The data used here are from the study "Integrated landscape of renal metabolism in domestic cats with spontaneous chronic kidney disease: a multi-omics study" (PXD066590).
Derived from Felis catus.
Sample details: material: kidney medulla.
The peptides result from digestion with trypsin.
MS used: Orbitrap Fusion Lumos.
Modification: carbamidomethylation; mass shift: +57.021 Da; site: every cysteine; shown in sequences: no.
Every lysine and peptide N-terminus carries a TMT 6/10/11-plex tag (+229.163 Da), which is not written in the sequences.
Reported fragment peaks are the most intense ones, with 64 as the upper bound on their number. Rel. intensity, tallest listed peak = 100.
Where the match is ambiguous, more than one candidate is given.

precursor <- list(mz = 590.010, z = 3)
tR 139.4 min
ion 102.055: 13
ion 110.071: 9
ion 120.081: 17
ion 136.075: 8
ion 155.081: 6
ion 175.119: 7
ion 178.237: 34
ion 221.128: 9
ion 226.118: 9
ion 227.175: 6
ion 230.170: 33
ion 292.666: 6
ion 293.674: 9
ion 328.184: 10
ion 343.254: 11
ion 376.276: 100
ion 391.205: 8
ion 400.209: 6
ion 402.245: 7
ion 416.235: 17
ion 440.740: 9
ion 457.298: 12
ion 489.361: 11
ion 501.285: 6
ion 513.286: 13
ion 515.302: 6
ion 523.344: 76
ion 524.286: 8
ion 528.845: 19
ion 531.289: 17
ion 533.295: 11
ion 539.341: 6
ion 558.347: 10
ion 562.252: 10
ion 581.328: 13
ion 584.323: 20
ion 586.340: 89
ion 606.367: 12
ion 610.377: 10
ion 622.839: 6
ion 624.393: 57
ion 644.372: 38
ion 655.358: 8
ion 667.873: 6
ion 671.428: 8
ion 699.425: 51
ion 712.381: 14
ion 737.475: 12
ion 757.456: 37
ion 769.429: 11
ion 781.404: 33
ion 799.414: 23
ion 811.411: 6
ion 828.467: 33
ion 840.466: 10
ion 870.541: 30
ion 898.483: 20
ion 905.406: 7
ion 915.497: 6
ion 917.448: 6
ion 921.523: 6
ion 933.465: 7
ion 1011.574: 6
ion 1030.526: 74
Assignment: ADPAAGSVILLENLR
Confidence: 99%
Close rivals: n/a
PTMs: only the fixed ones
Explained intensity: 28%
Bond coverage: 12 of 14
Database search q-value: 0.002
From protein: Phosphoglycerate kinase (PGK1, A0ABI7VS88)
Residues: 109-123
Peptide ends: one end was not made by the enzyme
Order not shown by the fragments: A1-D2, N13-L14
Ions assigned:
m/z 175.119: y_1
m/z 402.245: y_3
m/z 531.289: y_4
m/z 644.372: y_5
m/z 757.456: y_6
m/z 870.541: y_7
m/z 416.235: b_2
m/z 513.286: b_3
m/z 584.323: b_4
m/z 655.358: b_5
m/z 712.381: b_6
m/z 799.414: b_7
m/z 898.483: b_8
m/z 1011.574: b_9
m/z 781.404: b_7-H2O
m/z 102.055: imm(E)
m/z 230.170: intact tag